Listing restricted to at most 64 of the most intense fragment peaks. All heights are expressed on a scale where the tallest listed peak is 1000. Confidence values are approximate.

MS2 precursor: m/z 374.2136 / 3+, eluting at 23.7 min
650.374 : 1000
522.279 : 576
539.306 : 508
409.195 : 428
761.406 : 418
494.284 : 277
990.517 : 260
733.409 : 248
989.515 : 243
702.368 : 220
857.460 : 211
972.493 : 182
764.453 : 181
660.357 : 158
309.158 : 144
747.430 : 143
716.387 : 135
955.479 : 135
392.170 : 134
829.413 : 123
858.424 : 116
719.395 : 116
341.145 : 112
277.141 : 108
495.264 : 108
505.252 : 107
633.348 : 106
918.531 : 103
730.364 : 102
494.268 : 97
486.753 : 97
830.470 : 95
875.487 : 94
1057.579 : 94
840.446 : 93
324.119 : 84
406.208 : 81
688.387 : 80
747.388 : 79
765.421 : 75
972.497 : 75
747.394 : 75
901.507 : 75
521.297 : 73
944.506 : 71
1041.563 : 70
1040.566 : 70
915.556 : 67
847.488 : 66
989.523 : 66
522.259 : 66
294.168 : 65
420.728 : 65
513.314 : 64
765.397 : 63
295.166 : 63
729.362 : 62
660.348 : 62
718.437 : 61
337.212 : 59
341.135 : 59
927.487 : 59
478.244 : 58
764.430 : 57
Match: HRDIKPQNL
ID confidence: 50%
Lower-ranked matches: HRDLKPQNL, probability 50%
Mass alone cannot separate the I and L versions.
Neutral mass: 1119.619 Da
Identified fragments under the best match:
294.168,b2
409.195,b3
522.279,b4
650.374,b5
747.430,b6
875.487,b7
989.523,b8
495.264,b8++
277.141,b2-NH3
392.170,b3-NH3
505.252,b4-NH3
633.348,b5-NH3
972.497,b8-NH3
486.753,b8-NH3++
494.284,a4
847.488,a7
513.314,internal RDIK

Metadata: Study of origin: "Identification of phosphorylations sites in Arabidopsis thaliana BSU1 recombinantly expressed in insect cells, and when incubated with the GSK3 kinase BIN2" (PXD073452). The sample originates from Arabidopsis thaliana. The digest was prepared with chymotrypsin.